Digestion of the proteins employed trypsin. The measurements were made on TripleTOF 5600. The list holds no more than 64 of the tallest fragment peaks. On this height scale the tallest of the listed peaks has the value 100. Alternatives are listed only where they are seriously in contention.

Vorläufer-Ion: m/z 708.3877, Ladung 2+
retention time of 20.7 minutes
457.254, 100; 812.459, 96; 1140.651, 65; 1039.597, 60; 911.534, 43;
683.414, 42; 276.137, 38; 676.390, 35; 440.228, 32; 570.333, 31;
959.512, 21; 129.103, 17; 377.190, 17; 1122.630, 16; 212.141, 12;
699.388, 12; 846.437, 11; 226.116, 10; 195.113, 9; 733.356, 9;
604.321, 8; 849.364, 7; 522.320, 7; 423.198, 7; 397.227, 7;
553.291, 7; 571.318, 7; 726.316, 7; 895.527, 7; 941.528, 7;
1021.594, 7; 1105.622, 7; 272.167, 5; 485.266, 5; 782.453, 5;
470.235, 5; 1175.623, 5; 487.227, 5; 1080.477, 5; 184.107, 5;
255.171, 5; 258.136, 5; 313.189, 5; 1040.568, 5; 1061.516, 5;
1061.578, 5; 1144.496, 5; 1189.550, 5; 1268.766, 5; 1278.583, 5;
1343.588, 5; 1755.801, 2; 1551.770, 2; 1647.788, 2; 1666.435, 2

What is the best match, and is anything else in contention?
1) M[Oxidation]KTQVEILPQGR | 0.99

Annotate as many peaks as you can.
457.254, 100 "y4"; 812.459, 96 "y7"; 1140.651, 65 "y10"; 1039.597, 60 "y9"; 911.534, 43 "y8";
683.414, 42 "y6"; 276.137, 38 "b2"; 676.390, 35 "precursor-CH4SO^2"; 440.228, 32 "y4-NH3"; 570.333, 31 "y5";
959.512, 21 "b8"; 129.103, 17 "unassigned"; 377.190, 17 "b3"; 1122.630, 16 "y10-H2O"; 212.141, 12 "b2-CH4SO";
699.388, 12 "precursor-H2O^2"; 846.437, 11 "b7"; 226.116, 10 "unassigned"; 195.113, 9 "unassigned"; 733.356, 9 "b6";
604.321, 8 "b5"; 849.364, 7 "unassigned"; 522.320, 7 "unassigned"; 423.198, 7 "unassigned"; 397.227, 7 "unassigned";
553.291, 7 "unassigned"; 571.318, 7 "unassigned"; 726.316, 7 "unassigned"; 895.527, 7 "b8-CH4SO"; 941.528, 7 "b8-H2O";
1021.594, 7 "y9-H2O"; 1105.622, 7 "unassigned"; 272.167, 5 "unassigned"; 485.266, 5 "unassigned"; 782.453, 5 "unassigned";
470.235, 5 "unassigned"; 1175.623, 5 "unassigned"; 487.227, 5 "b4-H2O"; 1080.477, 5 "unassigned"; 184.107, 5 "unassigned";
255.171, 5 "unassigned"; 258.136, 5 "unassigned"; 313.189, 5 "b3-CH4SO"; 1040.568, 5 "unassigned"; 1061.516, 5 "unassigned";
1061.578, 5 "unassigned"; 1144.496, 5 "unassigned"; 1189.550, 5 "unassigned"; 1268.766, 5 "unassigned"; 1278.583, 5 "unassigned";
1343.588, 5 "unassigned"; 1755.801, 2 "unassigned"; 1551.770, 2 "unassigned"; 1647.788, 2 "unassigned"; 1666.435, 2 "unassigned"

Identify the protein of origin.
Macrophage-capping protein (A0A9R1SLV9), residues 355 to 366 (not unique: other genes encoding it, 6).

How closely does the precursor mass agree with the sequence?
The calculated m/z is 708.3874, so the error is +0.4 ppm.